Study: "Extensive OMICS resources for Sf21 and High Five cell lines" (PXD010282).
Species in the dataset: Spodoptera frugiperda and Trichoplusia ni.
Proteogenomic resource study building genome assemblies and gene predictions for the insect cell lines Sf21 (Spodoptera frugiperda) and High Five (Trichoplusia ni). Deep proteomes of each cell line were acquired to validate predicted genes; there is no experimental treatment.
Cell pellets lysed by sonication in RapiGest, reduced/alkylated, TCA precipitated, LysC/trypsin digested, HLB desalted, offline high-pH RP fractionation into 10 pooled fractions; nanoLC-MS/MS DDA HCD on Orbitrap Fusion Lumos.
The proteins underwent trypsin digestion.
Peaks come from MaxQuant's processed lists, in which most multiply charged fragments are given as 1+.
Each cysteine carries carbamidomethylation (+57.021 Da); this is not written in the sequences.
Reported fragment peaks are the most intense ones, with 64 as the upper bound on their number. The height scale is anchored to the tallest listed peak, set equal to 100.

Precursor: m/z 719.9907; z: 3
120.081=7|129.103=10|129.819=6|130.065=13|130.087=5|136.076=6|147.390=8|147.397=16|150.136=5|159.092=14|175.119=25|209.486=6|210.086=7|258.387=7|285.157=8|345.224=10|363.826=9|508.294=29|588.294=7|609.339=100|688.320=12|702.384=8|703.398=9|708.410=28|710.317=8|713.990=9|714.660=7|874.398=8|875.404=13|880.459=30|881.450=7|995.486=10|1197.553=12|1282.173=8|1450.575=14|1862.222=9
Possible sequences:
#1 KTVDDEWSSDDGDVTYLGR (prob. 99%)
Theoretical neutral mass: 2156.9498 Da
Share of listed intensity explained: 63%
Backbone bonds with an ion: 10 of 18
Protein: Probable ATP-dependent RNA helicase spindle-E (LOC113498636, A0A7E5W1P0)
Location: 584-602
Order not shown by the fragments: K1-E6, S9-D10, G12-D13, L17-G18
Explained peaks:
- 175.119: y1
- 345.224: y3
- 508.294: y4
- 609.339: y5
- 708.410: y6
- 880.459: y8
- 995.486: y9
- 1197.553: y11
- 688.320: b6
- 874.398: b7
- 1450.575: b13
- 713.990: parent-H2O(3+)
- 136.076: immonium Y
- 159.092: immonium W